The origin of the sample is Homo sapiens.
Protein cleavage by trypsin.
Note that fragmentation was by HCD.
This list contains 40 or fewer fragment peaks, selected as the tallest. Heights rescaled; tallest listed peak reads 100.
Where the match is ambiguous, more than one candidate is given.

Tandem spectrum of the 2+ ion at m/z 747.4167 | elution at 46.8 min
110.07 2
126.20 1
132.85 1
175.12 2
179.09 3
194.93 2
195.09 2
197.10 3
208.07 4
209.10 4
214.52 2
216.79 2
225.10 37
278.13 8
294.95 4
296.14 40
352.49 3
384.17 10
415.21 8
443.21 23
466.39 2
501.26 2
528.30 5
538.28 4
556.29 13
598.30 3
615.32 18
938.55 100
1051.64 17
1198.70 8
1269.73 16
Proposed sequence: SHAFLPIIPNTQR
Confidence: almost certain
Mods: none
Chemical formula: C68H108N20O18
Precursor mass error: +2.5 ppm
Bonds covered: 6 of 12
Taxon: Homo sapiens
Measured neutral mass: 1492.819 Da
Ions assigned: [(175.12, "y1"), (615.32, "y5"), (938.55, "y8"), (1051.64, "y9"), (1198.70, "y10"), (1269.73, "y11"), (225.10, "b2"), (296.14, "b3"), (443.21, "b4"), (556.29, "b5"), (598.30, "y5-NH3"), (278.13, "b3-H2O"), (538.28, "b5-H2O"), (197.10, "a2"), (415.21, "a4"), (528.30, "a5"), (209.10, "internal-HA"), (110.07, "immonium H")]